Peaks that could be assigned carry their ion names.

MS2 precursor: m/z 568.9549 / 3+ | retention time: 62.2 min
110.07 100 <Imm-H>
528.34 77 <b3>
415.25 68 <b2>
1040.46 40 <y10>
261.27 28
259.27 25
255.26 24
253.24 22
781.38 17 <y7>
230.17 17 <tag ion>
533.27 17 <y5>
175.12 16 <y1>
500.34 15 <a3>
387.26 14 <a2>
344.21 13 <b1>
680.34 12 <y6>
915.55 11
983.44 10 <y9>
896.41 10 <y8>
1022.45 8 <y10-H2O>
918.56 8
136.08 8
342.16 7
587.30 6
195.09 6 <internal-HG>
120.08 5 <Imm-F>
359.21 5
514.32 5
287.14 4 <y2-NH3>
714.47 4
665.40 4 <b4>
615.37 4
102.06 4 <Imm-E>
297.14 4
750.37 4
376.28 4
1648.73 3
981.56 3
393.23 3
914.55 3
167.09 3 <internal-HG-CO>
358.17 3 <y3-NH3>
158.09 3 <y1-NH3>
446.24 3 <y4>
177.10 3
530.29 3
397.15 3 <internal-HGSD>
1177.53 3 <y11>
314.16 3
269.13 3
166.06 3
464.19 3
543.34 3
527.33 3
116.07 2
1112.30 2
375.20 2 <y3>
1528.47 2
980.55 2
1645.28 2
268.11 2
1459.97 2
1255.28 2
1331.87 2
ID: (+229.16)-NALHGSDTFSAAER (confident)
Mods: a TMT 6/10/11-plex tag on the N-terminus; Chemical formula: C69[13C]4H114N21[15N]O25; Theoretical neutral mass: 1703.8430 Da; Share of listed intensity explained: 68%; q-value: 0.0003; Protein's organism: Mytilus galloprovincialis; Neutral mass: 1703.843 Da

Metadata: organism=Mytilus galloprovincialis. Experimental condition: run type: fraction series; material: gills; mixed conditions: control, solvent control (acetone) and TDCPP 10 µg/L at 7 and 28 days; extract: high pH reversed-phase peptide fraction; fraction: fraction 5. The sample was digested using trypsin. Spectra were acquired on LTQ Orbitrap Elite.